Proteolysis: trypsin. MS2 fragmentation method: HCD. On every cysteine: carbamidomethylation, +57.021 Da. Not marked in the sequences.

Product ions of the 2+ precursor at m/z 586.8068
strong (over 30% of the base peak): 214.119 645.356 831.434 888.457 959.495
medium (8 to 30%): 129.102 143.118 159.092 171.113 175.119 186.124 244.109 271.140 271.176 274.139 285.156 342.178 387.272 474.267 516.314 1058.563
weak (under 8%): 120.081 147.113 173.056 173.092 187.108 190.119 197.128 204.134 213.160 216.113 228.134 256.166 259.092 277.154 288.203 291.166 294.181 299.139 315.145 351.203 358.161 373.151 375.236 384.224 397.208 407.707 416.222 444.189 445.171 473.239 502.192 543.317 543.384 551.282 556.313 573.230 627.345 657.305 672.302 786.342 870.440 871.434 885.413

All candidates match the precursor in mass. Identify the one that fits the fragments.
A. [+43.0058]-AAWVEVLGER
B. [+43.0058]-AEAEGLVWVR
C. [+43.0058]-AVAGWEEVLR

Option C, [+43.0058]-AVAGWEEVLR. Matched b and y fragment ions: 3 for A, 2 for B and 16 for C.

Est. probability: 0.99
Identified fragments: y_7 (888.46), y_8 (959.50), b_2 (214.12), y_5 (645.36), y_6 (831.43), y_1 (175.12), b_3 (285.16), y_4 (516.31), W immonium (159.09), a_2 (186.12), internal VA (171.11), b_4 (342.18), internal VA-CO (143.12), y_3 (387.27), internal GW (244.11), y_9 (1058.56), y_2-NH3 (271.18), internal VAG (228.13), y_2 (288.20), y_6-NH3 2+ (407.71), internal GW-CO (216.11), b_8 (885.41), y_5-H2O (627.35), y_7-NH3 (871.43), internal AGW (315.15), y_7-H2O (870.44), internal EE (259.09), b_7 (786.34), internal WEE (445.17), internal EEV (358.16), internal GWE (373.15), y_6 2+ (416.22), b_6 (657.31), internal AGWE (444.19), internal GWEE (502.19), internal VL (213.16)